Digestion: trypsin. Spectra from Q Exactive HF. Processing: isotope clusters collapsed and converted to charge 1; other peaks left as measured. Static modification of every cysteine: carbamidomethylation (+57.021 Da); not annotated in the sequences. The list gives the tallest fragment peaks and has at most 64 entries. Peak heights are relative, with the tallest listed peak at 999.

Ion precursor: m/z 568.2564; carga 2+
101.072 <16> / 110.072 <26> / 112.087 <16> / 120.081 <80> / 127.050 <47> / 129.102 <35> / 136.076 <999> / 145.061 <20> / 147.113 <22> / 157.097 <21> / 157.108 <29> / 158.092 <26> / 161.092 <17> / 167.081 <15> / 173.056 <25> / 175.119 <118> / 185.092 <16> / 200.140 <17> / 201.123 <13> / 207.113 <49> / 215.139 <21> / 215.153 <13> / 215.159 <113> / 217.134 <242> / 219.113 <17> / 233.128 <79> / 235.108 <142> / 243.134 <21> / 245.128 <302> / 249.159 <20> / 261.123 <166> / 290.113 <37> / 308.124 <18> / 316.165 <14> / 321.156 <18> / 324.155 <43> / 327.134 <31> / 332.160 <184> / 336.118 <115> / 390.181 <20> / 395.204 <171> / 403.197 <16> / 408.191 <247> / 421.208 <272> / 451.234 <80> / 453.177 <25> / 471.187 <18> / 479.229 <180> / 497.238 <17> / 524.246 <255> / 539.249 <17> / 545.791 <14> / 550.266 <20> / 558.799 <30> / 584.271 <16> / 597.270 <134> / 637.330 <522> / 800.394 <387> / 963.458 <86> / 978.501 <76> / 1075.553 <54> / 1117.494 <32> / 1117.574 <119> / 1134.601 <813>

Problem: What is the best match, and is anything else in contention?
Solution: GDYYLEGYR
Estimated probability: 99%

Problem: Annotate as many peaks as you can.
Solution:
ion	m/z
y1	175.12
y3	395.20
y4	524.25
y5	637.33
y6	800.39
y7	963.46
b2	173.06
b3	336.12
y1-H2O	157.11
y1-NH3	158.09
y2-NH3	321.16
a2	145.06
a3	308.12
int(LE-CO)	215.14
int(LE)	243.13
int(YY)	327.13
immonium R-NH3	112.09
immonium Y	136.08

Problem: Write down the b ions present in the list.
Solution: b2 and b3.